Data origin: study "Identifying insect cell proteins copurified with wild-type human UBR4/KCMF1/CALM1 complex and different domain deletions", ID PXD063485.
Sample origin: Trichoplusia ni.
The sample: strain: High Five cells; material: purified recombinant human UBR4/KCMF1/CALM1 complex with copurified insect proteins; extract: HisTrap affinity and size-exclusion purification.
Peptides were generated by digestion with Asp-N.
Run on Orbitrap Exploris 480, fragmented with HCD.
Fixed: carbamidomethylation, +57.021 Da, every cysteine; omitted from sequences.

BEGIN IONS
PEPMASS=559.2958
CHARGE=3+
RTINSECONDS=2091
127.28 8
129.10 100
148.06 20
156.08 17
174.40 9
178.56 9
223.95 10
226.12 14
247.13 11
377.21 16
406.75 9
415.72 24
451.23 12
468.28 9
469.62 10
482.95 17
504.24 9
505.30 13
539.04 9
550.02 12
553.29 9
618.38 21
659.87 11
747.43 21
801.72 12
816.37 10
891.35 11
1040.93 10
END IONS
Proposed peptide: DDKKEELAEIKTKE [90%]
Modified residues: none; Chemical formula: C71H122N18O28; Precursor error: -1.2 ppm; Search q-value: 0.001; Neutral mass: 1674.866 Da; Stretches of unproven order: D1-A8, T12-K13
Labelled peaks: y1 at 148.06, y3 at 377.21, y4 at 505.30, parent-H2O³⁺ at 553.29, y5 at 618.38, y6 at 747.43